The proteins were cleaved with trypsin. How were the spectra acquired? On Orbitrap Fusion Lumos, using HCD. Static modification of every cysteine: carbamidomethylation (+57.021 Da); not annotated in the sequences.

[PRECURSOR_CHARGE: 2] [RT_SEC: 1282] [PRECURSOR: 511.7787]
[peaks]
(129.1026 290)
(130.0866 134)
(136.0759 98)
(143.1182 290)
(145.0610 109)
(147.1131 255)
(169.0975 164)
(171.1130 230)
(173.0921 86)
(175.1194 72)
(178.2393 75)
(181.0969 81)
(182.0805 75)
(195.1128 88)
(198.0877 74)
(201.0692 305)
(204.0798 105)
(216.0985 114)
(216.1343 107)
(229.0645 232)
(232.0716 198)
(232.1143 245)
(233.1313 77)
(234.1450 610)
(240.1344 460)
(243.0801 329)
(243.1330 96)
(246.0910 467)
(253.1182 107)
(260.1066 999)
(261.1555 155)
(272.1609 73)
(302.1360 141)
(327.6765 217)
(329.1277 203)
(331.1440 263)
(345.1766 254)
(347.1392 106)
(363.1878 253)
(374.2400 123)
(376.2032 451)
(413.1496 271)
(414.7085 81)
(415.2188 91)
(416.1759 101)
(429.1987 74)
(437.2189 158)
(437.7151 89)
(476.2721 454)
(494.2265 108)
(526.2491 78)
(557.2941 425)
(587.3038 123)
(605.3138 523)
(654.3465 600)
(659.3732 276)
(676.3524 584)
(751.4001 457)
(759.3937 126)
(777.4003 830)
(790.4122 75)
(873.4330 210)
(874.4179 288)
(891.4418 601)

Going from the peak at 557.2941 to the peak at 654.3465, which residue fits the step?
The residue mass of proline (P) is 97.0528, which matches the gap of 97.0524.

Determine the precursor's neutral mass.
M = (m/z − 1.00728) × 2 = 1021.543 Da.

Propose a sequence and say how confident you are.
- GLTPPPPTDK | 99%

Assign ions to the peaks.
129.1026: y1-H2O | 130.0866: y1-NH3 | 143.1182: a2 | 147.1131: y1 | 171.1130: b2 | 272.1609: b3 | 327.6765: y6^2 | 345.1766: y3-H2O | 363.1878: y3 | 376.2032: y7^2 | 557.2941: y5 | 654.3465: y6 | 751.4001: y7
Probably co-isolated: MNTAELESK, charge 2, m/z 511.74; its peaks: 234.1450: y2 | 246.0910: b2 | 347.1392: b3 | 476.2721: y4 | 605.3138: y5 | 676.3524: y6 | 777.4003: y7 | 891.4418: y8